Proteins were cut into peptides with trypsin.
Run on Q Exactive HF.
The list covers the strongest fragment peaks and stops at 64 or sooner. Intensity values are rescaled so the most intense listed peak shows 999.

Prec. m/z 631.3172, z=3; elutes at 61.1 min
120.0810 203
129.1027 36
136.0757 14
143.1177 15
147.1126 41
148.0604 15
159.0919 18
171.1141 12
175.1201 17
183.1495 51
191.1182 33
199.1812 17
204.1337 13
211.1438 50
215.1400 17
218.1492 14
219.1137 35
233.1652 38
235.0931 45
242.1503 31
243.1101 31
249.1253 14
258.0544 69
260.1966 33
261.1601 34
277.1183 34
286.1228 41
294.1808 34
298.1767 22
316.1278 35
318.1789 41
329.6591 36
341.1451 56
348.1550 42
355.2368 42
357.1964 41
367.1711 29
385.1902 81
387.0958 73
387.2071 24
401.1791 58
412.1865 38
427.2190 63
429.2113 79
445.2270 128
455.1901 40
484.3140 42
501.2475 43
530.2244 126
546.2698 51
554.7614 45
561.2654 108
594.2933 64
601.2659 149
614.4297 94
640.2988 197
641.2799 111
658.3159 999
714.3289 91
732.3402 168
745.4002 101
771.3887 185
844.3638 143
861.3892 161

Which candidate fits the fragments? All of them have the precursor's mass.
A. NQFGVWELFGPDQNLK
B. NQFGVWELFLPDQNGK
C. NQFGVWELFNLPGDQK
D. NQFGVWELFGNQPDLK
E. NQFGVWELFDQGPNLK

Answer B: NQFGVWELFLPDQNGK. Ion types: b and y; matched: 7 for A, 11 for B, 6 for C, 7 for D and 7 for E.

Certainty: near certain
Fragment matches: 147.1126 (y1+ +K), 204.1337 (y2+ +G), 318.1789 (y3+ +N), 561.2654 (y5+ +DQ), 658.3159 (y6+ +P), 329.6591 (y6++), 771.3887 (y7+ +L), 243.1101 (b2+ +NQ), 546.2698 (b5+ +FGV), 732.3402 (b6+ +W), 861.3892 (b7+ +E), 129.1027 (y1-H2O+), 429.2113 (y4-NH3+), 640.2988 (y6-H2O+), 641.2799 (y6-NH3+), 714.3289 (b6-H2O+), 844.3638 (b7-NH3+), 183.1495 (int. LP-CO), 211.1438 (int. LP), 233.1652 (int. LF-CO), 261.1601 (int. LF), 316.1278 (int. WE), 341.1451 (int. PDQ), 455.1901 (int. PDQN), 120.0810 (immonium F), 159.0919 (immonium W)